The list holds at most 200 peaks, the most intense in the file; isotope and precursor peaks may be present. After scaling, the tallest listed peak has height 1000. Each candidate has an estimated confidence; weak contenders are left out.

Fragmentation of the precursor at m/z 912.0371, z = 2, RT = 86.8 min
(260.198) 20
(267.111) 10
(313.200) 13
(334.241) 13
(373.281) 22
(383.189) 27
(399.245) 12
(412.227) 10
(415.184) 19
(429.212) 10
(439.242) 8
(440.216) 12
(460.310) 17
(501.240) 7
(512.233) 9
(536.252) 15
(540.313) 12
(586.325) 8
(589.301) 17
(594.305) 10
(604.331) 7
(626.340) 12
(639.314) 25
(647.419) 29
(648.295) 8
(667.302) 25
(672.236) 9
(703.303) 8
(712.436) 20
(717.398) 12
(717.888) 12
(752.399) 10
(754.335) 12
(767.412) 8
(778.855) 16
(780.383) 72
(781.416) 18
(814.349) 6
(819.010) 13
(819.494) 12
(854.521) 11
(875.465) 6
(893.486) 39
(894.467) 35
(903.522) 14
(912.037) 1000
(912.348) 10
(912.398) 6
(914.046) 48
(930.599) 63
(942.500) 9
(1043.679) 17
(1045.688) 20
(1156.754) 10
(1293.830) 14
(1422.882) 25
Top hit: DATIEHLLPIFLSLLK [very high, 99%]
PTMs: none | Calculated monoisotopic mass: 1822.0604 Da | Error: -0.4 ppm | Matched intensity: 75% | Neutral mass: 1822.060 Da
Ions assigned:
m/z 260.198: y2
m/z 373.281: y3
m/z 460.310: y4
m/z 930.599: y8
m/z 1043.679: y9
m/z 1156.754: y10
m/z 1293.830: y11
m/z 647.419: y11^2
m/z 1422.882: y12
m/z 819.010: y14^2
m/z 854.521: y15^2
m/z 667.302: b6
m/z 780.383: b7
m/z 893.486: b8
m/z 383.189: b4-H2O
m/z 512.233: b5-H2O
m/z 875.465: b8-H2O
m/z 903.522: precursor-NH3^2
m/z 912.037: precursor^2
m/z 267.111: int. EH

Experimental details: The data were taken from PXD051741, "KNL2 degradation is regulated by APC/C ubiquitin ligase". The sample under study is from Arabidopsis thaliana. Sample details: extract: IgG bead affinity purification, in-gel tryptic digest. Digest: trypsin. Instrument | maXis.